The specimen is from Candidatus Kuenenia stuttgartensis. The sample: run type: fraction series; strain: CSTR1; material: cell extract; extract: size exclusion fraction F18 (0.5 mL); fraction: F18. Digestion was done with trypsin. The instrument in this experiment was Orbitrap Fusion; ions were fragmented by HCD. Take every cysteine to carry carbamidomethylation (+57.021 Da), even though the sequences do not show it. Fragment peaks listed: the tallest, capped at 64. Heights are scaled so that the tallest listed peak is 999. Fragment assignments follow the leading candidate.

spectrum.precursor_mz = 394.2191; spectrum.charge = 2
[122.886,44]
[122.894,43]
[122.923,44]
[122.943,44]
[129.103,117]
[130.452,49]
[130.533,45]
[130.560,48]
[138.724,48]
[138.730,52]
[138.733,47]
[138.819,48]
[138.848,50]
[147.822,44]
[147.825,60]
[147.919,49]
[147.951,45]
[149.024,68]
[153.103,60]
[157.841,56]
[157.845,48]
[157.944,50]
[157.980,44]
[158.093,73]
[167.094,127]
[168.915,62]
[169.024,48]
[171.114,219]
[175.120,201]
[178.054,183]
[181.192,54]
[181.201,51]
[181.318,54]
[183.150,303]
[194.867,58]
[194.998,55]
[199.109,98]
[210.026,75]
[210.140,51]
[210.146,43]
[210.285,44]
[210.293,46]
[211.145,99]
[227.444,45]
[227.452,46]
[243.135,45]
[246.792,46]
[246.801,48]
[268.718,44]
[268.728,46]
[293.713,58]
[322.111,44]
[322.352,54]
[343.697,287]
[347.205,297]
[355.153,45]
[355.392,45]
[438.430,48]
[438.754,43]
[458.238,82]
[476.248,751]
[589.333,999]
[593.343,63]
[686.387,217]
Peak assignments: y1-NH3 (158.093); a2 (171.114); y1 (175.120); internal PL-CO (183.150); b2 (199.109); internal PL (211.145); internal LE (243.135); y6 2+ (343.697); y3 (347.205); y4-H2O (458.238); y4 (476.248); y5 (589.333); y6 (686.387)
Matches:
* TPLETAR, 99%
Elemental formula: C33H58N10O12
Precursor error: +0.1 ppm
Matched intensity: 56%
Bond coverage: 5 of 6
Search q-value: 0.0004
Protein match: 2,3-bisphosphoglycerate-independent phosphoglycerate mutase (ppd, Q1Q4Z5)
Measured neutral mass: 786.424 Da
Stretches of unproven order: T5-A6